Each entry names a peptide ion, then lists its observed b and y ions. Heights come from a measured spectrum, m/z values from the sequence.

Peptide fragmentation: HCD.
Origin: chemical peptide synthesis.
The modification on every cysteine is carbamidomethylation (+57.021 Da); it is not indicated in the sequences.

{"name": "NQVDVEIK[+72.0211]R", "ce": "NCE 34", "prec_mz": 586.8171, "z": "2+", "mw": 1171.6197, "mz_values": [175.119, 243.109, 342.177, 375.235, 457.204, 488.319, 617.362, 716.430, 831.457, 930.525, 998.515], "intensity_values": [68, 56, 15, 11, 3, 20, 36, 44, 100, 91, 2], "ion": ["y1", "b2", "b3", "y2", "b4", "y3", "y4", "y5", "y6", "y7", "b8"]}

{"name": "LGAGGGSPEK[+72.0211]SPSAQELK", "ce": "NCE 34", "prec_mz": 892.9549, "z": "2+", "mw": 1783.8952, "mz_values": [147.113, 171.113, 242.150, 260.197, 299.171, 356.193, 389.239, 500.246, 517.298, 588.335, 643.335, 675.367, 686.851, 726.342, 772.420, 859.452, 926.458, 1013.490, 1059.568, 1188.611, 1285.663, 1372.695, 1429.717, 1525.713, 1543.760], "intensity_values": [17, 15, 6, 20, 6, 6, 7, 7, 13, 12, 26, 6, 3, 4, 95, 73, 4, 5, 38, 13, 100, 10, 9, 3, 4], "ion": ["y1", "b2", "b3", "y2", "b4", "b5", "y3", "b7", "y4", "y5", "y11^2", "y6", "y12^2", "b9", "y7", "y8", "b10", "b11", "y9", "y10", "y11", "y12", "y13", "b16", "y15"]}

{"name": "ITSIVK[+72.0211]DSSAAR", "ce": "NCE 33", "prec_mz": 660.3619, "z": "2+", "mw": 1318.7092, "mz_values": [175.119, 215.139, 246.156, 302.171, 317.193, 403.704, 404.225, 415.255, 453.238, 491.257, 509.780, 514.324, 553.296, 606.284, 806.400, 905.469, 1018.553, 1105.585, 1206.632], "intensity_values": [11, 17, 2, 14, 3, 7, 5, 4, 13, 31, 3, 2, 1, 54, 92, 100, 22, 65, 16], "ion": ["y1", "b2", "y2", "b3", "y3", "y7^2", "y4", "b4", "y8^2", "y5", "y9^2", "b5", "y10^2", "y6", "y7", "y8", "y9", "y10", "y11"]}

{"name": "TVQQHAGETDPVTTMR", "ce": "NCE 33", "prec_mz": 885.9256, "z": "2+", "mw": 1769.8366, "mz_values": [175.119, 201.123, 329.182, 407.207, 457.241, 508.255, 594.299, 657.809, 665.337, 704.376, 721.838, 722.358, 819.403, 920.451, 1049.493, 1067.475, 1106.515, 1177.552, 1314.611], "intensity_values": [51, 6, 12, 4, 7, 5, 12, 20, 11, 100, 4, 3, 4, 11, 8, 13, 49, 43, 32], "ion": ["y1", "b2", "b3", "y3", "b4", "y4", "b5", "y12^2", "b6", "y6", "y13^2", "b7", "y7", "y8", "y9", "b10", "y10", "y11", "y12"]}

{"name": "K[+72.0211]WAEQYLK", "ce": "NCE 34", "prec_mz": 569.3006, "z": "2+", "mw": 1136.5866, "mz_values": [147.113, 260.197, 387.203, 423.260, 458.240, 551.319, 587.282, 680.361, 715.341, 751.398, 878.404, 937.478, 991.488], "intensity_values": [23, 16, 20, 20, 10, 12, 5, 19, 6, 100, 3, 45, 1], "ion": ["y1", "y2", "b2", "y3", "b3", "y4", "b4", "y5", "b5", "y6", "b6", "y7", "b7"]}

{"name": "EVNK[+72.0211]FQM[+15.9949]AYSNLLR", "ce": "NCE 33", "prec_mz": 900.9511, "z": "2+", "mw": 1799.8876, "mz_values": [175.119, 229.118, 288.203, 343.161, 401.287, 515.330, 543.277, 602.362, 690.346, 765.425, 836.462, 983.498, 1111.556, 1258.625, 1458.741, 1572.784], "intensity_values": [54, 25, 31, 19, 18, 27, 47, 80, 5, 78, 100, 58, 98, 92, 13, 11], "ion": ["y1", "b2", "y2", "b3", "y3", "y4", "b4", "y5", "b5", "y6", "y7", "y8", "y9", "y10", "y11", "y12"]}